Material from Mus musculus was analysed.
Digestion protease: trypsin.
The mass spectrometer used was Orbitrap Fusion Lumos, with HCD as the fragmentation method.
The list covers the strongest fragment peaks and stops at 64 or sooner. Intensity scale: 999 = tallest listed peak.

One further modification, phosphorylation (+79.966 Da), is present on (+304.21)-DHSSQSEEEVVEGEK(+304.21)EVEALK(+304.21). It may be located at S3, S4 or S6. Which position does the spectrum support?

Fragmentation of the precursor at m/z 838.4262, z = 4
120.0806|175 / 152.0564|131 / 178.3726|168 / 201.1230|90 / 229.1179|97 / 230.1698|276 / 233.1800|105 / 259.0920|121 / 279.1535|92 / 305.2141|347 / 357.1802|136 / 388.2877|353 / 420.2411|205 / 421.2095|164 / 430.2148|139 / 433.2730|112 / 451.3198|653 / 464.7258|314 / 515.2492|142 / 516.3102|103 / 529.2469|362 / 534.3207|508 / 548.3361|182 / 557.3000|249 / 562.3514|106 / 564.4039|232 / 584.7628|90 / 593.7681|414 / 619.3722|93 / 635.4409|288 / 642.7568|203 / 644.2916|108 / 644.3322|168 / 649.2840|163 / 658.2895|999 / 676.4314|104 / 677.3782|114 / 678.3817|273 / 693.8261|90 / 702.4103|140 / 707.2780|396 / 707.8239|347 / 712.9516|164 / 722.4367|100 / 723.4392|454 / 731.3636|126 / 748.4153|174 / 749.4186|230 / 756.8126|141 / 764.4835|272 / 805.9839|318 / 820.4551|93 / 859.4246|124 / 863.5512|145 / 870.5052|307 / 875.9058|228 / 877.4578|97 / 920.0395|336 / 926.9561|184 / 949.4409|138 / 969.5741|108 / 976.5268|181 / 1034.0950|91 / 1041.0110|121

The site is S6, that is, (+304.21)-DHSSQS(+79.97)EEEVVEGEK(+304.21)EVEALK(+304.21). b(5)++ at 430.2148, b(4) at 731.3636 and b(5) at 859.4246 can be explained by S6 but not by S4. The evidence from b(5)++ at 430.2148, b(3) at 644.3322 and b(4) at 731.3636 fits S6 and not S3.

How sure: 90%
Alternative assignments: (+304.21)-DHSS(+79.97)QSEEEVVEGEK(+304.21)EVEALK(+304.21) (10%)
Ion assignments for the leading candidate:
m/z 451.3198: y(1) +K(+304.21)
m/z 564.4039: y(2) +L
m/z 635.4409: y(3) +A
m/z 764.4835: y(4) +E
m/z 863.5512: y(5) +V
m/z 712.9516: y(7)++ +K(+304.21)E
m/z 805.9839: y(9)++ +GE
m/z 870.5052: y(10)++ +E
m/z 920.0395: y(11)++ +V
m/z 969.5741: y(12)++ +V
m/z 1034.0950: y(13)++ +E
m/z 420.2411: b(1) +(+304.21)-D
m/z 557.3000: b(2) +H
m/z 279.1535: b(2)++
m/z 644.3322: b(3) +S
m/z 731.3636: b(4) +S
m/z 859.4246: b(5) +Q
m/z 430.2148: b(5)++
m/z 642.7568: b(8)++ +S(+79.97)EE
m/z 707.2780: b(9)++ +E
m/z 756.8126: b(10)++ +V
m/z 357.1802: b(4)-H2O++
m/z 421.2095: b(5)-H2O++
m/z 464.7258: b(6)-H3PO4++
m/z 529.2469: b(7)-H3PO4++
m/z 593.7681: b(8)-H3PO4++
m/z 658.2895: b(9)-H3PO4++
m/z 707.8239: b(10)-H3PO4++
m/z 201.1230: internal EV-CO
m/z 229.1179: internal EV
m/z 259.0920: internal EE
m/z 562.3514: internal EK(+304.21)
m/z 619.3722: internal GEK(+304.21)
m/z 748.4153: internal EGEK(+304.21)
m/z 305.2141: cleaved tag